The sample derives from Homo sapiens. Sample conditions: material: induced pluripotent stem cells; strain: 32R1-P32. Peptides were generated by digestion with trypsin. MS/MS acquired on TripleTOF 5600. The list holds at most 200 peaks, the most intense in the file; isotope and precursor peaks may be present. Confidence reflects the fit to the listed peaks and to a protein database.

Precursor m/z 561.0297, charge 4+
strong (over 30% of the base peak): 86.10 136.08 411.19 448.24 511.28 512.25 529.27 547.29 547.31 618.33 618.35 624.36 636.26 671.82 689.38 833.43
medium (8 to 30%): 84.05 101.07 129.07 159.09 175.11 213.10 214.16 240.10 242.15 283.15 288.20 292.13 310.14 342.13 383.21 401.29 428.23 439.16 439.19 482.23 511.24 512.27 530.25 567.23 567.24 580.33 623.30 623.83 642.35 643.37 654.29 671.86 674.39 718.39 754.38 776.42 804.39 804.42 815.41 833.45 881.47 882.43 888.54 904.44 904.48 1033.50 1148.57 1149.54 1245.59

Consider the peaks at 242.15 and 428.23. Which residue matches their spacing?
A gap of 186.08 fits tryptophan (W), residue mass 186.08.

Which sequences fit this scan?
QIWTLEQPPDEAGSAAVC(cam)LR, probability 99%

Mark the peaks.
288.20 -> y2, 448.24 -> y3, 547.31 -> y4, 618.35 -> y5, 689.38 -> y6, 776.42 -> y7, 833.43 -> y8, 904.48 -> y9, 1033.50 -> y10, 1245.59 -> y12, 623.30 -> y12^2+, 671.82 -> y13^2+, 242.15 -> b2, 428.23 -> b3, 529.27 -> b4, 815.41 -> y8-18, 511.28 -> b4-18, 512.25 -> b4-17, 624.36 -> b5-18, 754.38 -> b6-17, 881.47 -> b7-18, 882.43 -> b7-17, 101.07 -> a1, 214.16 -> a2, 129.07 -> internal AG, 439.19 -> internal PPDE, 567.24 -> internal PPDEAG, 84.05 -> imm E-18, 86.10 -> imm L/I

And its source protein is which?
Fascin (FSCN1, Q16658), residues 44 to 63.

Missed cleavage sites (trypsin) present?
It has none.

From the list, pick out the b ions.
b2, b3 and b4.